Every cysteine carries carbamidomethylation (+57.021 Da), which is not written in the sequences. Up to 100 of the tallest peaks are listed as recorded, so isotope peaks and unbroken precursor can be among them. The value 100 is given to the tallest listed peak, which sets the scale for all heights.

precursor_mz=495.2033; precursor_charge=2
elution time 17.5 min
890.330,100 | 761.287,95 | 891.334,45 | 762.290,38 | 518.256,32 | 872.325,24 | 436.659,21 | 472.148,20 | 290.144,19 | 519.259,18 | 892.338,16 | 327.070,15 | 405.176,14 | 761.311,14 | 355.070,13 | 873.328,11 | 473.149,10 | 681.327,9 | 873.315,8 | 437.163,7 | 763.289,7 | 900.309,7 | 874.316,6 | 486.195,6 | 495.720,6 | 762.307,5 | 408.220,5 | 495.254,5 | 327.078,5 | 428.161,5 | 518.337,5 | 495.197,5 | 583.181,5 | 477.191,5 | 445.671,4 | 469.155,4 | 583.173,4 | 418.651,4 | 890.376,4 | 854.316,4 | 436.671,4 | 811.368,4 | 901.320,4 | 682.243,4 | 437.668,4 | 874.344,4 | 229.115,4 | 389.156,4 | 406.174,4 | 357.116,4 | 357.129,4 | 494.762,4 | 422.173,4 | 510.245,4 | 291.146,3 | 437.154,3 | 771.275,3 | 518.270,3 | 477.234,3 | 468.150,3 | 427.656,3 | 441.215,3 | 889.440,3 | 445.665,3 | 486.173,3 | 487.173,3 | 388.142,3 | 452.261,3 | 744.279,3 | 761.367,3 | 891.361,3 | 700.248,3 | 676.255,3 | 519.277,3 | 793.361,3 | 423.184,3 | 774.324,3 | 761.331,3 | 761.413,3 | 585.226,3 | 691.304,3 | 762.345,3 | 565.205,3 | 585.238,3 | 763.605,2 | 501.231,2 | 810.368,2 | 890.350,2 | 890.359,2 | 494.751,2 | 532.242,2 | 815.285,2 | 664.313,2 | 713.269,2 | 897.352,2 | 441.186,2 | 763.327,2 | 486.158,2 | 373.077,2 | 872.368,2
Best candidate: VEY(+79.97)LDDR
Est. probability: 0.99
Close rivals: nothing close
Modified residues: phosphorylation on Y3
Elemental formula: C39H61N10O18P
Share of listed intensity explained: 54%
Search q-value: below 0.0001
From protein: Cellular tumor antigen p53 (TP53, P04637)
Position in protein: 203-209
Matched peaks:
b2	229.115
y2	290.144
y2 M+1	291.146
internal EY(+79.97)-H2O	355.070
internal EY(+79.97)	373.077
y3-NH3	388.142
y3	405.176
y6-H2O++	436.659
y6-NH3++	437.154
y6-H2O++ M+1	437.163
y6-H2O++ M+2	437.668
y6++	445.671
b3	472.148
b3 M+1	473.149
precursor-H2O++	486.195
y4-NH3	501.231
y4	518.256
y4 M+1	519.259
b4	585.238
b5-H2O	682.243
y5	761.287
b6	815.285
y6-H2O	872.325
y6-NH3	873.315
y6-H2O M+1	873.328
y6-NH3 M+1	874.316
y6	890.330

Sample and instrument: The biological material was derived from Homo sapiens. Sample details: strain: HEK293T; material: cell lysate; extract: TiO2 phosphopeptide enrichment. The protease used was trypsin.